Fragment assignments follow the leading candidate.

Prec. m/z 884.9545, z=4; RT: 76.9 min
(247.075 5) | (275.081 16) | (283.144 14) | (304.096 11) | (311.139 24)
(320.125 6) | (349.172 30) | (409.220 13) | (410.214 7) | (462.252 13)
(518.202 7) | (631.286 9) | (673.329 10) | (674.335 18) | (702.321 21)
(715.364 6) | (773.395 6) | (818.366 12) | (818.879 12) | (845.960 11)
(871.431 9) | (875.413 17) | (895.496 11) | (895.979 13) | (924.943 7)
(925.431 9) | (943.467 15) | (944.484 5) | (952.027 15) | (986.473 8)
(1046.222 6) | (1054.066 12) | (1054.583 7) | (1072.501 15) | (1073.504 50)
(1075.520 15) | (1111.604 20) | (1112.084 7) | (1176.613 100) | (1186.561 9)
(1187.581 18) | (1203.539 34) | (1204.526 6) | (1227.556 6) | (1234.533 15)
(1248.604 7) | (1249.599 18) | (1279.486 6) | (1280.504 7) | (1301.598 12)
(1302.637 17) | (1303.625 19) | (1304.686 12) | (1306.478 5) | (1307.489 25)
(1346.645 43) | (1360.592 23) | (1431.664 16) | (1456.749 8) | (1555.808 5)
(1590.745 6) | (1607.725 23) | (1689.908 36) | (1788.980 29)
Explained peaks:
m/z 275.081: b2
m/z 320.125: DGF internal
m/z 349.172: y3
m/z 462.252: y4
m/z 518.202: b4
m/z 631.286: b5
m/z 702.321: b6
m/z 715.364: PEFVEI internal
m/z 818.366: b14^2+
m/z 1176.613: y10
m/z 1203.539: b10
m/z 1304.686: y11
m/z 1431.664: b12
m/z 1689.908: y16
m/z 1788.980: y17
Proposed peptide: NC[Carbamidomethyl]KDLAKEEDIDGFLVGGASLKPEFVEIIN[Deamidated]SK (good)
Modifications: carbamidomethylation on C2 and deamidation on N30; Precursor error: +3.8 ppm; Backbone bonds with an ion: 13 of 31; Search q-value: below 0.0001; Source protein: Triosephosphate isomerase (SMACR_02004, A0A8S8ZJU5); Location: 218-249

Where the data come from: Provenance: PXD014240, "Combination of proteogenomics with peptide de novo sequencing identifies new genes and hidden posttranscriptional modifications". Origin (species): Sordaria macrospora. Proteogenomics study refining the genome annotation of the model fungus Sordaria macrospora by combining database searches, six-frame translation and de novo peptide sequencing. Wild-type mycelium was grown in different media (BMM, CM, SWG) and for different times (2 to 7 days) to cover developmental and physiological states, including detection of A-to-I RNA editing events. Sample details: strain: R19027 (wild type); genotype: wild type; genome: PRJNA391581; material: mycelium; time: 7 days; medium: BMM liquid medium; method: trypsin digestion, pH 8. Proteolytic enzyme: trypsin.